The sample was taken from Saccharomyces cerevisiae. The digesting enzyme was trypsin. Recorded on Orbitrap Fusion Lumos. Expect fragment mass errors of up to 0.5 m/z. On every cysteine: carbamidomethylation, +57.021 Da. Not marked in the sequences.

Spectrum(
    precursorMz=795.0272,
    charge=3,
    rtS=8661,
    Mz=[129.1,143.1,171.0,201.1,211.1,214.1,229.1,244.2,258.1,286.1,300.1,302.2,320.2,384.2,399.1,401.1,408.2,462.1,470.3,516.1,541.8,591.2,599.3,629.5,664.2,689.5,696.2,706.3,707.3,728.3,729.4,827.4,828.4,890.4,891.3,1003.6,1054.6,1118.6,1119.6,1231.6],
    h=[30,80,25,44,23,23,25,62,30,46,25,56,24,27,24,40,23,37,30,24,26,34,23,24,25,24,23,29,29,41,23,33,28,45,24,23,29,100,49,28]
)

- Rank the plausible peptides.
  AVDLAEEVNLIDLS[Phospho]DDEGEEK [high, 99%]

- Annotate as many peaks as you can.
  [(129.1, "y1-H2O"), (143.1, "a2"), (171.0, "b2"), (258.1, "a3"), (286.1, "b3"), (399.1, "b4"), (462.1, "y4"), (470.3, "b5"), (591.2, "y5"), (599.3, "b6"), (689.5, "b13-H2O++"), (706.3, "y6"), (728.3, "b7"), (729.4, "b7 isotope"), (827.4, "b8"), (890.4, "y8-H3PO4"), (891.3, "y8-H3PO4 isotope"), (1054.6, "b10 or b19++")]

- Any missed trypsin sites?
  None.

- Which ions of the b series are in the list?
  b2, b3, b4, b5, b6, b7 and b8.

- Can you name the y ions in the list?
  y4, y5 and y6.